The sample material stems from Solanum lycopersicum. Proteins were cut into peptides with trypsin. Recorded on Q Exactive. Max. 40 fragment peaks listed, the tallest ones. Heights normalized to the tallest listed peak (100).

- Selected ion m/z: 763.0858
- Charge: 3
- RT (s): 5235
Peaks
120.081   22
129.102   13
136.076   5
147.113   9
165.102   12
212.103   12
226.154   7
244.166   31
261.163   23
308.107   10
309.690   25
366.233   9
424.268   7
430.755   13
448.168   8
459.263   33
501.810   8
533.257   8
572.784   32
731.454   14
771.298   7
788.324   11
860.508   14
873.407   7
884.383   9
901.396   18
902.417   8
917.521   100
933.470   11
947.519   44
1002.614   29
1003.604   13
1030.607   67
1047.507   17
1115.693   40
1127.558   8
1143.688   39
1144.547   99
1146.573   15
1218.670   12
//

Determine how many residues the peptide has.
Residue count: 21.

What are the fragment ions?
147.113 y(1); 244.166 y(2); 933.470 y(8); 1047.507 y(9); 1144.547 y(10); 572.784 y(10)(2+); 424.268 b(4); 261.163 b(5)(2+); 309.690 b(6)(2+); 731.454 b(7); 366.233 b(7)(2+); 860.508 b(8); 430.755 b(8)(2+); 917.521 b(9); 459.263 b(9)(2+); 1030.607 b(10); 1143.688 b(11); 129.102 y(1)-H2O; 226.154 y(2)-H2O; 120.081 b(2)-NH3(2+); 1002.614 a(10); 1115.693 a(11); 212.103 int(PN)

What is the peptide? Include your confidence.
VRPAPPLEGLLPNGNFEELPK
How sure: 0.99

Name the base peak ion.
The ion at m/z 917.521 is b(9), corresponding to the first 9 residues (VRPAPPLEG), charge 1+.